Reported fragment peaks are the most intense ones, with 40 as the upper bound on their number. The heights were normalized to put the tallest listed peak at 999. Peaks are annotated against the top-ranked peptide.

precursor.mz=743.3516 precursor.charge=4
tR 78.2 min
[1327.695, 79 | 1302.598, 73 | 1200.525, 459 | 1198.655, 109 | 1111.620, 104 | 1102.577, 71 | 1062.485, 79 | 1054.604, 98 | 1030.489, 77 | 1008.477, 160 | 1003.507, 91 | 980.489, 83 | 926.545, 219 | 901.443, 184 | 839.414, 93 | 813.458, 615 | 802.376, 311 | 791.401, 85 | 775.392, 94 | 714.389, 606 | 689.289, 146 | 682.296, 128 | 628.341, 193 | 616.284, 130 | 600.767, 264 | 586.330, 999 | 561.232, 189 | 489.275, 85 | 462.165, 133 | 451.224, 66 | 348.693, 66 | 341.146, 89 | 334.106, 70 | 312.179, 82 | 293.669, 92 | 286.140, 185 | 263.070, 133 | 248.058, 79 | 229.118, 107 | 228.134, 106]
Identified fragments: 312.179 is y_2 +HR; 1200.525 is y_10; 600.767 is y_10++; 682.296 is y_11++ +Y; 286.140 is b_3 +GLD; 1003.507 is b_9; 1102.577 is b_10 +V; 839.414 is b_8-NH3
Best candidate: GLDVEDVKFVINYDYPN[-17.0265]SSEDYIHR (very weak)

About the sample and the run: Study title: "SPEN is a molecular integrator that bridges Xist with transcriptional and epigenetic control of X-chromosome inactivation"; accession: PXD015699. Organism of origin: Mus musculus. The digesting enzyme was trypsin. Fragmentation by HCD; spectra measured on Q Exactive HF-X.